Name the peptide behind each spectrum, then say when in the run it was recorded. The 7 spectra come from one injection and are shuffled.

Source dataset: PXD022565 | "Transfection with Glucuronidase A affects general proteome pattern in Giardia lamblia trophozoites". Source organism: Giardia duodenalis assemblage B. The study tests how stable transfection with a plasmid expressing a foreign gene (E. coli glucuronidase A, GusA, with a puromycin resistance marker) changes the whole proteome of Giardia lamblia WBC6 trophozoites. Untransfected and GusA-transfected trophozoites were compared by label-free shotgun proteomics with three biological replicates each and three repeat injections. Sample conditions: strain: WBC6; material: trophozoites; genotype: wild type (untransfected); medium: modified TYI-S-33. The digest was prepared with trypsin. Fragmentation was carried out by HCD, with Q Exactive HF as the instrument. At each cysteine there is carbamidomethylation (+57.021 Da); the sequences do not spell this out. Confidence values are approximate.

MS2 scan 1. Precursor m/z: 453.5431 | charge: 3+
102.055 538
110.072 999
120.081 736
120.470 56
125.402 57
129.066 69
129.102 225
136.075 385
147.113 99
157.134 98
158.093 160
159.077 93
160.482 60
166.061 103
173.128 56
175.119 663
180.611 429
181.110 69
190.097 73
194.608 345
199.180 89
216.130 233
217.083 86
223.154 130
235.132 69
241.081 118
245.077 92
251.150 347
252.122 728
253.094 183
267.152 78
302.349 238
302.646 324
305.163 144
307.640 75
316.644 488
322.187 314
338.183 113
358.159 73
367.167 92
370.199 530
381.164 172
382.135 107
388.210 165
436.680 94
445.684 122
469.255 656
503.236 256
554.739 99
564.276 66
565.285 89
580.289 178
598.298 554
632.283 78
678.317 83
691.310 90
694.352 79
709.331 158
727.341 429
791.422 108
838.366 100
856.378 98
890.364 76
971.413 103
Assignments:
ion	m/z
y1 +R	175.119
y2 +F	322.187
y3 +F	469.255
y3++	235.132
y4 +E	598.298
y5 +E	727.341
y6 +E	856.378
y7 +D	971.413
y8++ +H	554.739
b2 +HL	251.150
b3 +H	388.210
b3++	194.608
b4 +D	503.236
b4++	252.122
b5 +E	632.283
b5++	316.644
b6++ +E	381.164
b7 +E	890.364
b7++	445.684
y1-NH3	158.093
y2-NH3	305.163
y4-H2O	580.289
y5-H2O	709.331
y6-H2O	838.366
b3-H2O	370.199
b5-H2O++	307.640
b7-H2O++	436.680
a2	223.154
internal DE-CO	217.083
internal DE	245.077
internal HD	253.094
internal HDE	382.135
immonium E	102.055
immonium H	110.072
immonium F	120.081
Peptide matches:
- HLHDEEEFFR 99%
RT (min): 26.0

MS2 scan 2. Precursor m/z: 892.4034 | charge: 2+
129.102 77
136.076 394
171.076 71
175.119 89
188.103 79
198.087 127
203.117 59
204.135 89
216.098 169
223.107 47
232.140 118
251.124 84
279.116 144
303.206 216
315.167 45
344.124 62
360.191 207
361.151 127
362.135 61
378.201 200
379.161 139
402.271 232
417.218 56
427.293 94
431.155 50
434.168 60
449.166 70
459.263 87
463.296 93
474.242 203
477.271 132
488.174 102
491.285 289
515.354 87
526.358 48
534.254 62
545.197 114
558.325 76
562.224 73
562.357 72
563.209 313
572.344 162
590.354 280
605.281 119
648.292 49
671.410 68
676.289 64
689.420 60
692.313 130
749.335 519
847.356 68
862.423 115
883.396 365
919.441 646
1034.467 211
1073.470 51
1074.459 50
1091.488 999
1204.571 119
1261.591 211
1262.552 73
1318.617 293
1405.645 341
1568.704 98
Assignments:
ion	m/z
y1 +R	175.119
y2 +G	232.140
y4 +NA	417.218
y5 +G	474.242
y6 +M	605.281
y7 +S	692.313
y8 +G	749.335
y9 +L	862.423
y10 +G	919.441
y11 +D	1034.467
y12 +G	1091.488
y13 +I	1204.571
y14 +G	1261.591
y15 +G	1318.617
y16 +S	1405.645
y17 +Y	1568.704
b2 +QS	216.098
b3 +Y	379.161
y12-H2O	1073.470
y12-NH3	1074.459
b2-H2O	198.087
b3-H2O	361.151
b3-NH3	362.135
b4-NH3	449.166
b6-H2O	562.224
b6-NH3	563.209
b7-NH3	676.289
b9-H2O	847.356
a2	188.103
precursor-H2O++	883.396
internal SGGI	315.167
immonium Y	136.076
Peptide matches:
- QSYSGGIGDGLGSMGNAGR 99%
RT (min): 31.8

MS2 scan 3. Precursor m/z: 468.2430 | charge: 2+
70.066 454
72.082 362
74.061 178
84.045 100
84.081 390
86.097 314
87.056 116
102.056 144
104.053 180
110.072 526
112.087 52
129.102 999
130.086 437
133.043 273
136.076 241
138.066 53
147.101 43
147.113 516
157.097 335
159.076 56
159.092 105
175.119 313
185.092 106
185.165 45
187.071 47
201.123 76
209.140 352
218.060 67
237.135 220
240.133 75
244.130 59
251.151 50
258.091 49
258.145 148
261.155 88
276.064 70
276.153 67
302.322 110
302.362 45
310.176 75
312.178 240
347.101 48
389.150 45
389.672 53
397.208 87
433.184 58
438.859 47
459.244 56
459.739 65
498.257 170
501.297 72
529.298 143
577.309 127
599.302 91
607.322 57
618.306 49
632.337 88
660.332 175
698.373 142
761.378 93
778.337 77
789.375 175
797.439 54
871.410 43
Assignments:
ion	m/z
y1 +K	147.113
y2 +E	276.153
b5	660.332
b6 +E	789.375
y1-H2O	129.102
y1-NH3	130.086
y2-H2O	258.145
a5	632.337
a6	761.378
immonium V	72.082
immonium E-H2O	84.045
immonium K-NH3	84.081
immonium L/I	86.097
immonium E	102.056
immonium M	104.053
immonium R-NH3	112.087
immonium C(cam)	133.043
Peptide matches:
- RICVMEK 95%
RT (min): 15.7

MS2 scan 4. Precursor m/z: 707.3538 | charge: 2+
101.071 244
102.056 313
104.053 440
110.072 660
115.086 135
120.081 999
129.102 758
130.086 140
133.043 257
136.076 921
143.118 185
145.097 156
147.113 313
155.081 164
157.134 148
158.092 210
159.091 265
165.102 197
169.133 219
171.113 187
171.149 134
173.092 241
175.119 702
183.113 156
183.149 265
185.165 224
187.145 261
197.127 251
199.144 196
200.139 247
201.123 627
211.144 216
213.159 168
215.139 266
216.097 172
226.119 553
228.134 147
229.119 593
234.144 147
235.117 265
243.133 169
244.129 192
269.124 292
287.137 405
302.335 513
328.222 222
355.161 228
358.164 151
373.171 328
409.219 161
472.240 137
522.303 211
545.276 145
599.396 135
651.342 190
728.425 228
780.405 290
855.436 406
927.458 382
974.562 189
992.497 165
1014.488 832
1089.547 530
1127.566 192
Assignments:
ion	m/z
y1 +R	175.119
y3 +FS	409.219
y4 +L	522.303
y5 +E	651.342
y7 +FE	927.458
y8 +S	1014.488
y9 +L	1127.566
b2 +AT	173.092
b3 +N	287.137
y1-NH3	158.092
b2-H2O	155.081
b3-H2O	269.124
a2	145.097
immonium E	102.056
immonium F	120.081
Peptide matches:
- ATNLSFEELFSR 99%
RT (min): 48.5

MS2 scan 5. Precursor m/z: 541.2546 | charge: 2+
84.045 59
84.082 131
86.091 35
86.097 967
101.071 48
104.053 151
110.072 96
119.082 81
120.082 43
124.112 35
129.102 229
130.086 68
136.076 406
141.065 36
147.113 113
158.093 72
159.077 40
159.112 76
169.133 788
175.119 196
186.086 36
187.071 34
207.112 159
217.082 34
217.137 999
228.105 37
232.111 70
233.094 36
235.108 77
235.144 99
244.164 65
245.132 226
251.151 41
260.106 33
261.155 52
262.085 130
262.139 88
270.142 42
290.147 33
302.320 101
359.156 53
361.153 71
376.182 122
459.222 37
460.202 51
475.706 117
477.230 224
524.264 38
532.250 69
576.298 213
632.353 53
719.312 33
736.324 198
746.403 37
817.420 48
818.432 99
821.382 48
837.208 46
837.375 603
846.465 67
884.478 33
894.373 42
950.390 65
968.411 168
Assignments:
ion	m/z
y1 +K	147.113
y2 +D	262.139
y3 +N	376.182
y4 +T	477.230
y5 +V	576.298
y6 +C	736.324
y7 +T	837.375
y8 +M	968.411
b2 +IM	245.132
y1-H2O	129.102
y1-NH3	130.086
y3-NH3	359.156
y4-H2O	459.222
y4-NH3	460.202
y8-H2O++	475.706
a2	217.137
precursor-H2O++	532.250
internal CV-CO	232.111
internal MT	233.094
internal CV	260.106
internal TC	262.085
internal TCV	361.153
immonium K-NH3	84.082
immonium L/I	86.097
immonium M	104.053
Peptide matches:
- IMTCVTNDK 99%
RT (min): 17.9

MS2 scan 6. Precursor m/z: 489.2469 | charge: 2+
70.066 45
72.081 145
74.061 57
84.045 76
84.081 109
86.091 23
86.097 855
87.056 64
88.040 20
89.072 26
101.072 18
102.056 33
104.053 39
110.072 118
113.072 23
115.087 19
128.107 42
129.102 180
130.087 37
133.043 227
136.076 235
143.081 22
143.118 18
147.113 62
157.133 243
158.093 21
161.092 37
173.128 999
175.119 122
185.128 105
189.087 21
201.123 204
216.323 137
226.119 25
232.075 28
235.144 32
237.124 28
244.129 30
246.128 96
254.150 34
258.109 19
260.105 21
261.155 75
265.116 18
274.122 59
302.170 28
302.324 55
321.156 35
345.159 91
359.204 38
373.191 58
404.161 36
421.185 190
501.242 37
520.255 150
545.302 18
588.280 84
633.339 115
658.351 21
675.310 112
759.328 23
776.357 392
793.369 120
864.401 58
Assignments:
ion	m/z
y1 +K	147.113
y2 +N	261.155
y3 +C	421.185
y4 +V	520.255
y5 +L	633.339
y6 +C	793.369
y7 +A	864.401
b2 +LA	185.128
b3 +C	345.159
y1-H2O	129.102
y1-NH3	130.087
y2-NH3	244.129
y3-NH3	404.161
a2	157.133
internal AC	232.075
internal CL-CO	246.128
internal VC	260.105
internal CL	274.122
internal CLV	373.191
immonium V	72.081
immonium K-NH3	84.081
immonium L/I	86.097
immonium N	87.056
immonium C(cam)	133.043
Peptide matches:
- LACLVCNK 99%
RT (min): 20.6

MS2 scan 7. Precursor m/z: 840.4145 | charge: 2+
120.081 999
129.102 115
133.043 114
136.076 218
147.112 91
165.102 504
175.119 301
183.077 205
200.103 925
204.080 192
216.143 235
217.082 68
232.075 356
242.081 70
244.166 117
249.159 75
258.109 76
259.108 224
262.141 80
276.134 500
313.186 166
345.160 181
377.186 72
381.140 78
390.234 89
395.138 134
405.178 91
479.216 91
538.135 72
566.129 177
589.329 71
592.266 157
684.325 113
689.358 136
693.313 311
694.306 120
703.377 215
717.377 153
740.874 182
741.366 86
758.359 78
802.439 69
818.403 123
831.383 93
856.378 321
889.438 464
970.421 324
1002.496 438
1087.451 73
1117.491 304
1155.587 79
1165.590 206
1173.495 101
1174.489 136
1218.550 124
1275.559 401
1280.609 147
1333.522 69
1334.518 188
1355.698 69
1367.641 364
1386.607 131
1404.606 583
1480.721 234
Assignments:
ion	m/z
y1 +K	147.112
y2 +D	262.141
y3 +K	390.234
y5 +AQ	589.329
y6 +N	703.377
y7 +D	818.403
y8 +A	889.438
y10 +YI	1165.590
y11 +D	1280.609
y12 +S	1367.641
y12++	684.325
y13 +L	1480.721
y13++	740.874
b2 +AQ	200.103
b3 +L	313.186
y1-H2O	129.102
b2-NH3	183.077
b14-H2O++	758.359
internal LSDY	479.216
immonium Y	136.076
Peptide matches:
- AQLSDYIADNAQKDK 99%
RT (min): 28.6